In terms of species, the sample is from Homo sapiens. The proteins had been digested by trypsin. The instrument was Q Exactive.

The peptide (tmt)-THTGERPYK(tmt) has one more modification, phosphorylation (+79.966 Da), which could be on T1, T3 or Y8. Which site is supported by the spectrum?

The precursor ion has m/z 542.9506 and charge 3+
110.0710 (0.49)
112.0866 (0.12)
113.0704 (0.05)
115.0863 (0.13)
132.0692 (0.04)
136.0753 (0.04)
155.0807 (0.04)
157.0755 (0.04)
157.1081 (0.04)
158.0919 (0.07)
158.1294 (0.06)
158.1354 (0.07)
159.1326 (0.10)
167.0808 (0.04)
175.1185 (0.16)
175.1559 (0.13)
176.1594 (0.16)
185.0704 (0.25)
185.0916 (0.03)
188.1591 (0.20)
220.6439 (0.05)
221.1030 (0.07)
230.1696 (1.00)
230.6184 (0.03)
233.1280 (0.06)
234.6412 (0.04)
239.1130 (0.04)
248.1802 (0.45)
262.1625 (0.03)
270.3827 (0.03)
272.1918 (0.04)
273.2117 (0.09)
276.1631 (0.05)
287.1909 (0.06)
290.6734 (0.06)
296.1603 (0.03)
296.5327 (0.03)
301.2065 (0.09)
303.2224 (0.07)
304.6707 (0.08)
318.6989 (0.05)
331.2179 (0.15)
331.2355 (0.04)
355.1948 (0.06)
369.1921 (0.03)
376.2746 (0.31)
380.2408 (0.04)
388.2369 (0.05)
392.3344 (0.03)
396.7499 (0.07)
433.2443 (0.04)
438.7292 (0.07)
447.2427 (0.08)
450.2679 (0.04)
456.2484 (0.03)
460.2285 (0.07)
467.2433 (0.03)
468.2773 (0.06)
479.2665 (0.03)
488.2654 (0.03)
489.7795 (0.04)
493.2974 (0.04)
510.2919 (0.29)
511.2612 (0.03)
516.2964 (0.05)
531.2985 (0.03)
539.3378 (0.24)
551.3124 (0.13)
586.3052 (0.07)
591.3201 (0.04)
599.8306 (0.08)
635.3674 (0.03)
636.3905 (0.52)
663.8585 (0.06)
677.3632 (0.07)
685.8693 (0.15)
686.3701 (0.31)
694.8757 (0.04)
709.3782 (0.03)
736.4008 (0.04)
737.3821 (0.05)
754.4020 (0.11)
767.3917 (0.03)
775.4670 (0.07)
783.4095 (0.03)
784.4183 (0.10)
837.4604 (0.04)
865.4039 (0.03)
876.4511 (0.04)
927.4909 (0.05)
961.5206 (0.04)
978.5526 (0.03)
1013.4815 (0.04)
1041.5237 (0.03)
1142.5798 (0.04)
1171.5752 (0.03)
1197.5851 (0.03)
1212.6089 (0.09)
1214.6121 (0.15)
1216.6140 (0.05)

The modification lies on T3, hence (tmt)-THT(ph)GERPYK(tmt). There is a fit between b(2) 2+ at 234.6412, b(1) at 331.2179 and b(2) at 468.2773 and T3, and none between b(2) 2+ at 234.6412, b(1) at 331.2179 and b(2) at 468.2773 and T1. Evidence: y(4) 2+ at 396.7499, y(2) at 539.3378 and y(3) at 636.3905. Fits T3. Does not fit Y8.

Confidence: high, 99%
Explained peaks:
376.2746	y(1) +K(tmt)
539.3378	y(2) +Y
636.3905	y(3) +P
318.6989	y(3) 2+
396.7499	y(4) 2+ +R
978.5526	y(6) +GE
489.7795	y(6) 2+
331.2179	b(1) +(tmt)-T
468.2773	b(2) +H
234.6412	b(2) 2+
775.4670	y(4)-NH3
388.2369	y(4)-NH3 2+
961.5206	y(6)-NH3
531.2985	y(7)-H3PO4 2+
599.8306	y(8)-H3PO4 2+
450.2679	b(2)-H2O
551.3124	b(3)-H3PO4
276.1631	b(3)-H3PO4 2+
304.6707	b(4)-H3PO4 2+
737.3821	b(5)-H3PO4
369.1921	b(5)-H3PO4 2+
447.2427	b(6)-H3PO4 2+
303.2224	a(1)
510.2919	precursor-H3PO4 3+
110.0710	immonium H
112.0866	immonium R-NH3
136.0753	immonium Y
230.1696	cleaved tag